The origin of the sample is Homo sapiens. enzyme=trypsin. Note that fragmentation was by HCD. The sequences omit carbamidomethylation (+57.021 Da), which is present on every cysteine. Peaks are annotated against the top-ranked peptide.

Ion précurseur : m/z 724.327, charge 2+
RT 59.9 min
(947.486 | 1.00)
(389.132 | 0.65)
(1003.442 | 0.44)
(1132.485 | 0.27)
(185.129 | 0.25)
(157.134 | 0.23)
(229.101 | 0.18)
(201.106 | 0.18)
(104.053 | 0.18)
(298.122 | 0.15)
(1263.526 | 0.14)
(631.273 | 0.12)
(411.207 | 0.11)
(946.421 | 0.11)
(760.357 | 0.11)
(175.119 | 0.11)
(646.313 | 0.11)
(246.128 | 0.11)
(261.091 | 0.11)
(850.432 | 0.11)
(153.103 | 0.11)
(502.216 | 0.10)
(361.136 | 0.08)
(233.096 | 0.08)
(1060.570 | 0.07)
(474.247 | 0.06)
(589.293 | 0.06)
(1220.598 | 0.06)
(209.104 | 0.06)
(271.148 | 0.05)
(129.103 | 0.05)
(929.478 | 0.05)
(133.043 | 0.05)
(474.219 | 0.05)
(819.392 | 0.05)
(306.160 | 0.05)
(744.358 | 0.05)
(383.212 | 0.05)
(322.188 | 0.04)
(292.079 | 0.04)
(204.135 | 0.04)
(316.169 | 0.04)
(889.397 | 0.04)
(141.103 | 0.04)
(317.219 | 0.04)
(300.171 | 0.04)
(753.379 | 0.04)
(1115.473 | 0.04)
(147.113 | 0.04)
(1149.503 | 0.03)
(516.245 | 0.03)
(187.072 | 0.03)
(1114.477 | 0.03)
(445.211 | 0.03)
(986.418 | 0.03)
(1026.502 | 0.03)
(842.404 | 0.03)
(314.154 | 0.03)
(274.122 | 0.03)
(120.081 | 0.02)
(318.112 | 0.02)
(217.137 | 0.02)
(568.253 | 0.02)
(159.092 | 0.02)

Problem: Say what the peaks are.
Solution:
| m/z | ion |
|---|---|
| 104.053 | imm. M |
| 157.134 | a2 |
| 159.092 | imm. W |
| 175.119 | y1 |
| 185.129 | b2 |
| 306.160 | y2 |
| 316.169 | b3 |
| 318.112 | MEG internal |
| 445.211 | b4 |
| 589.293 | y4 |
| 646.313 | y5 |
| 760.357 | y6 |
| 889.397 | y7 |
| 946.421 | y8 |
| 986.418 | y9-NH3 |
| 1003.442 | y9 |
| 1114.477 | y10-H2O |
| 1115.473 | y10-H2O 13C |
| 1132.485 | y10 |
| 1263.526 | y11 |

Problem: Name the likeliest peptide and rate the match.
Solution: ALMEGGENGPWMR
Match confidence: confident
Close rivals: none found

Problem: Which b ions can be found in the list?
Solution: b2, b3 and b4.

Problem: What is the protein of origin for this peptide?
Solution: Acyl-CoA dehydrogenase family member 10 (ACAD10, Q6JQN1), residues 78 to 90.